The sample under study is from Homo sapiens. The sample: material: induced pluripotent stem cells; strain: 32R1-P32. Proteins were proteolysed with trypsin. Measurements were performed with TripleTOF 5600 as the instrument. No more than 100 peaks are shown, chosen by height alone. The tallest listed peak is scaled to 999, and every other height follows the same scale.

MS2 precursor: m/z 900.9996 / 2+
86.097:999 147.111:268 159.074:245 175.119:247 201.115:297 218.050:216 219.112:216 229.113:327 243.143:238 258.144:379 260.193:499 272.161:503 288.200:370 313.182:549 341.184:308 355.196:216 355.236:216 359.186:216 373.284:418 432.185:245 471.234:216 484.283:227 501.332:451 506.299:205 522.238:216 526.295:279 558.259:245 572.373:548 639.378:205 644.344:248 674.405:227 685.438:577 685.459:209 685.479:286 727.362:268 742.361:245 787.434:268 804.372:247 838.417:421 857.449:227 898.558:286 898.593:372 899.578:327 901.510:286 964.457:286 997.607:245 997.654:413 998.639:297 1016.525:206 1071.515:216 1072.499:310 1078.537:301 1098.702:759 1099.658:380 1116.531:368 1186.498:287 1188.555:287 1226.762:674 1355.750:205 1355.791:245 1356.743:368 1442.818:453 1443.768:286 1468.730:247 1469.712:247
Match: TGLSSEQTVNVLAQILK
Probability correct: 99%
Also possible: none found
Modified residues: none | Chemical formula: C78H137N21O27 | Precursor mass error: -8.1 ppm | Explained intensity: 40% | From protein: General transcription factor IIF subunit 1 (GTF2F1, P35269) | Taxon: Homo sapiens | Observed mass: 1799.985 Da | Order taken from the database: T1-G2, N10-V11
Fragment assignments:
- 86.097: immonium L/I
- 147.111: y1
- 159.074: b2
- 258.144: int GLS
- 260.193: y2
- 272.161: b3
- 341.184: b4-H2O
- 359.186: b4
- 373.284: y3
- 501.332: y4
- 572.373: y5
- 685.459: y6
- 804.372: b8
- 898.558: y8
- 997.654: y9
- 1098.702: y10
- 1116.531: b11
- 1226.762: y11
- 1355.791: y12
- 1442.818: y13